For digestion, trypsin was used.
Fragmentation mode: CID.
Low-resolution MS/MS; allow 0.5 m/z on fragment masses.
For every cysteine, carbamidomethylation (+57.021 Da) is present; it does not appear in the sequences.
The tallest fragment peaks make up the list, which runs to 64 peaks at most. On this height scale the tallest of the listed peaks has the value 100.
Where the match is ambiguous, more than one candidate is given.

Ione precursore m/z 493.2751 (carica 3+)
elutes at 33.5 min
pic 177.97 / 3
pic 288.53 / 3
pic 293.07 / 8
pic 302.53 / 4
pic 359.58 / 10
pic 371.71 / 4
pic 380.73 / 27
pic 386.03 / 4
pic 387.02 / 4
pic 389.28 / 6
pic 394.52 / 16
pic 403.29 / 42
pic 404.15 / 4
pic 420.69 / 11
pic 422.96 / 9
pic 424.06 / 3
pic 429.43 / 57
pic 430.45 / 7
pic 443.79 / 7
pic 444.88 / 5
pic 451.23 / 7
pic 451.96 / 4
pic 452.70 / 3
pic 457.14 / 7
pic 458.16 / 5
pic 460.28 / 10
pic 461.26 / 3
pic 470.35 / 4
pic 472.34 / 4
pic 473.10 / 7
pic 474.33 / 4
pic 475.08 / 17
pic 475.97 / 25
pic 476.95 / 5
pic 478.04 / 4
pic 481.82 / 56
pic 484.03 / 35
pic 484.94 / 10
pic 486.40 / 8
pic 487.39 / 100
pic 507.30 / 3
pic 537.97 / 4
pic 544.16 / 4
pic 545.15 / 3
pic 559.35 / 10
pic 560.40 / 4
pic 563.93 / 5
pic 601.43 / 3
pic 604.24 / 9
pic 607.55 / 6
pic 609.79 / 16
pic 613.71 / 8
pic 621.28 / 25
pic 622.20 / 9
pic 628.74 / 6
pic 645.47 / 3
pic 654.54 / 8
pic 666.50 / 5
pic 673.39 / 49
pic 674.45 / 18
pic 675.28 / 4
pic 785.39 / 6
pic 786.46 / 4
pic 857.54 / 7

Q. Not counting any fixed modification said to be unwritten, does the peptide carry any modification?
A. Negative.

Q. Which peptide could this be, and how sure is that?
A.
#1 GIGHAANPSNSLVLK: confident, 99%

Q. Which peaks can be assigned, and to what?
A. 472.34 [y4]; 559.35 [y5]; 673.39 [y6]; 380.73 [y7(2+)]; 857.54 [y8]; 429.43 [y8(2+)]; 486.40 [y9(2+)]; 654.54 [y13(2+)]; 507.30 [b6]; 621.28 [b7]; 359.58 [b8(2+)]; 403.29 [b9(2+)]; 460.28 [b10(2+)]; 609.79 [b13(2+)]; 666.50 [b14(2+)]; 604.24 [b7-NH3]; 420.69 [y8-NH3(2+) or y8-H2O(2+)]; 487.39 [parent-H2O(3+)]; 622.20 [b7 M+1]; 674.45 [y6 M+1]

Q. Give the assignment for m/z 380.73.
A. Assignment for m/z 380.73: y7(2+), i.e. the last 7 residues (SNSLVLK), charge 2+.